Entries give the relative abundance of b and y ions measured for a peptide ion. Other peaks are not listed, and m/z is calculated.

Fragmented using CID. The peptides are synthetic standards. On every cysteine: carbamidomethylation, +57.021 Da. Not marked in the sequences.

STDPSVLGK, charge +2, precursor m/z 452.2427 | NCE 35
147.113, 55 y1
189.087, 2810 b2
204.134, 450 y2
252.163, 3 y5^2
300.689, 110 y6^2
304.114, 1876 b3
317.218, 633 y3
358.203, 1066 y7^2
401.167, 114 b4
408.727, 277 y8^2
416.287, 109 y4
488.199, 18 b5
503.319, 172 y5
587.267, 345 b6
600.372, 6235 y6
700.351, 582 b7
715.398, 10000 y7
757.373, 94 b8
816.446, 56 y8

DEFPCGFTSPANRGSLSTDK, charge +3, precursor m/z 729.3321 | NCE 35
245.077, 532 b2
282.155, 6 y5^2
354.182, 13 y7^2
363.187, 12 y3
392.145, 635 b3
432.233, 16 y8^2
450.219, 23 y4
489.198, 51 b4
489.254, 51 y9^2
563.304, 10 y5
573.299, 197 y11^2
616.815, 233 y12^2
650.336, 72 y6
667.339, 533 y13^2
706.250, 109 b6
707.357, 248 y7
740.873, 91 y14^2
768.830, 38 b14^2
769.384, 587 y15^2
812.346, 129 b15^2
849.399, 395 y16^2
853.319, 101 b7
863.458, 52 y8
868.888, 24 b16^2
897.926, 10000 y17^2
912.404, 20 b17^2
954.366, 85 b8
971.460, 1866 y18^2
977.501, 18 y9
1020.442, 112 b19^2
1035.981, 9 y19^2
1041.398, 141 b9
1048.538, 5 y10
1145.591, 4 y11

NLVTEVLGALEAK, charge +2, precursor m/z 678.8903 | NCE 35
218.150, 249 y2
228.134, 1198 b2
327.203, 3521 b3
347.193, 531 y3
351.213, 81 y7^2
428.250, 544 b4
460.277, 603 y4
465.269, 201 y9^2
531.314, 955 y5
557.293, 994 b5
588.335, 1605 y6
621.869, 1082 y12^2
656.361, 3953 b6
701.419, 1048 y7
769.445, 1049 b7
800.488, 411 y8
826.467, 331 b8
897.504, 903 b9
929.530, 1005 y9
1010.588, 490 b10
1030.578, 10000 y10
1129.646, 992 y11
1139.631, 147 b11
1210.668, 886 b12
1242.730, 32 y12

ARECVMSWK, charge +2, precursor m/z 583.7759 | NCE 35
228.146, 462 b2
276.136, 137 y4^2
325.670, 79 y5^2
333.192, 1242 y2
357.188, 714 b3
374.167, 79 b6^2
420.224, 1703 y3
470.207, 291 y7^2
510.723, 679 b8^2
517.219, 590 b4
548.257, 471 y8^2
616.287, 891 b5
650.333, 208 y5
747.328, 3469 b6
810.364, 10000 y6
834.360, 4988 b7
939.406, 838 y7
1020.439, 4536 b8
1095.507, 36 y8

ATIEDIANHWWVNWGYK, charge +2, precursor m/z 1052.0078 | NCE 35
310.176, 437 y2
367.198, 2883 y3
415.219, 333 b4
483.238, 149 b9^2
530.246, 1110 b5
553.277, 3386 y4
569.777, 177 y8^2
576.278, 50 b10^2
638.307, 589 y9^2
643.330, 812 b6
667.320, 7354 y5
669.317, 869 b11^2
695.328, 395 y10^2
714.367, 905 b7
718.852, 200 b12^2
730.847, 873 y11^2
766.388, 6182 y6
775.873, 417 b13^2
787.389, 4729 y12^2
828.410, 814 b8
844.902, 5645 y13^2
897.423, 641 b15^2
909.423, 4082 y14^2
952.468, 9839 y7
965.469, 7783 b9
965.965, 7783 y15^2
978.955, 1174 b16^2
1016.489, 750 y16^2
1138.547, 10000 y8
1151.548, 6582 b10
1275.606, 5210 y9
1337.627, 5845 b11
1389.649, 5474 y10
1436.696, 7520 b12
1460.686, 6567 y11
1550.739, 2983 b13
1573.770, 1179 y12
1688.797, 854 y13
1736.818, 2637 b14
1793.839, 927 b15
1817.839, 253 y14
1930.923, 193 y15
1956.903, 503 b16

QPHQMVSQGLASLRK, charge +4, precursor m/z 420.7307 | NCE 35
139.438, 10 y3^3
147.113, 249 y1
152.111, 5 y2^2
168.448, 9 y4^3
182.092, 8 b3^2
192.127, 59 y5^3
226.119, 27 b2
229.822, 59 y6^3
246.122, 45 b4^2
252.169, 595 y4^2
287.687, 1509 y5^2
291.515, 141 y8^3
320.526, 845 y9^3
344.229, 252 y6^2
353.549, 1053 y10^3
372.740, 1202 y7^2
397.229, 479 y11^3
416.298, 241 y3
436.769, 1388 y8^2
439.915, 1133 y12^3
480.285, 10000 y9^2
485.601, 388 y13^3
491.236, 64 b4
497.232, 211 b9^2
503.330, 1709 y4
511.937, 562 b14^3
517.952, 581 y14^3
529.819, 5142 y10^2
553.774, 83 b10^2
574.367, 2747 y5
589.293, 93 b11^2
595.340, 1936 y11^2
622.277, 44 b5
659.369, 354 y12^2
687.451, 149 y6
721.345, 5 b6
744.473, 277 y7
959.563, 22 y9
1177.578, 10 b11